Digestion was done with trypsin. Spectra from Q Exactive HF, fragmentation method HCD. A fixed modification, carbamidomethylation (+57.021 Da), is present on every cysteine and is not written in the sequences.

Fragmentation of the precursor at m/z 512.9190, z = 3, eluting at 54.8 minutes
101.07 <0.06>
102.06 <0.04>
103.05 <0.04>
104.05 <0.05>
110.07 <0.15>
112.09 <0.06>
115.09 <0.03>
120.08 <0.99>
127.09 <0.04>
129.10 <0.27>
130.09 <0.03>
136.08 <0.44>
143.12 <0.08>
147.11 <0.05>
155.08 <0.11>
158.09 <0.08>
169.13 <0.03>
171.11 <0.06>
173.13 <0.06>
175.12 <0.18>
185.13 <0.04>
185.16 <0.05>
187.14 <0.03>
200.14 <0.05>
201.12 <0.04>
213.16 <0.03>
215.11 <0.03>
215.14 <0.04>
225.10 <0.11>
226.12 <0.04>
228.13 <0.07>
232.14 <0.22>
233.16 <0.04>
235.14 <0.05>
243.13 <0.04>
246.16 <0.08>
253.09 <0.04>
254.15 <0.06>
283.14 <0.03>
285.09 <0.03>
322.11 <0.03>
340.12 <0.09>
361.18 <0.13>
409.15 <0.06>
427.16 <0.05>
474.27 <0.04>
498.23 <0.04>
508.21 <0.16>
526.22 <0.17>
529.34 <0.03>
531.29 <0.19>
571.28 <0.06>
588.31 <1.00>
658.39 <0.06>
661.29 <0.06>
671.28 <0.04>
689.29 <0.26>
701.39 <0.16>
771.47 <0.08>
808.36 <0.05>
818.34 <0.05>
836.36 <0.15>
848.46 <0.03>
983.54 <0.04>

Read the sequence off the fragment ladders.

Precursor m/z 512.9190 at 3+ works out to 1535.735 Da neutral mass.

y fragments, read from the C-terminus, starting with one water and one proton (19.018):
y1 175.12: +156.10 = R
y2 232.14: +57.02 = G
y3 361.18: +129.04 = E
y4 474.27: +113.09 = L/I
y5 531.29: +57.02 = G
y6 588.31: +57.02 = G
y7 701.39: +113.08 = L/I
y8 848.46: +147.07 = F
End of the y ladder to MH+: 688.28 = residues left unassigned

b series, reading in from the N-terminus, initial value a proton (1.007):
b2 225.10: +224.09 = maybe H + S; order not shown
b3 340.12: +115.02 = D
b4 427.16: +87.04 = S
b5 526.22: +99.06 = V
b6 689.29: +163.07 = Y
b7 836.36: +147.07 = F

The steps fix {224.09}DSVYFLGGLEGR, where a mass stands for residues that they leave open. I and L are not distinguished.

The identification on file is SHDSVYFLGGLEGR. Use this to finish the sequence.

224.09 Da is SH, whose residues add up to 224.091.
The whole peptide comes to 1535.737 Da, against 1535.735 measured.

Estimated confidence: secure
Fragment matches:
175.12 → y1
232.14 → y2
361.18 → y3
474.27 → y4
531.29 → y5
588.31 → y6
701.39 → y7
848.46 → y8
225.10 → b2
340.12 → b3
427.16 → b4
526.22 → b5
689.29 → b6
836.36 → b7
158.09 → y1-NH3
215.11 → y2-NH3
571.28 → y6-NH3
322.11 → b3-H2O
409.15 → b4-H2O
508.21 → b5-H2O
671.28 → b6-H2O
818.34 → b7-H2O
498.23 → a5
661.29 → a6
808.36 → a7
143.12 → int. LG-CO
171.11 → int. LG
215.14 → int. LE-CO
228.13 → int. LGG
243.13 → int. LE
253.09 → int. HD
102.06 → imm E
110.07 → imm H
112.09 → imm R-NH3
120.08 → imm F
136.08 → imm Y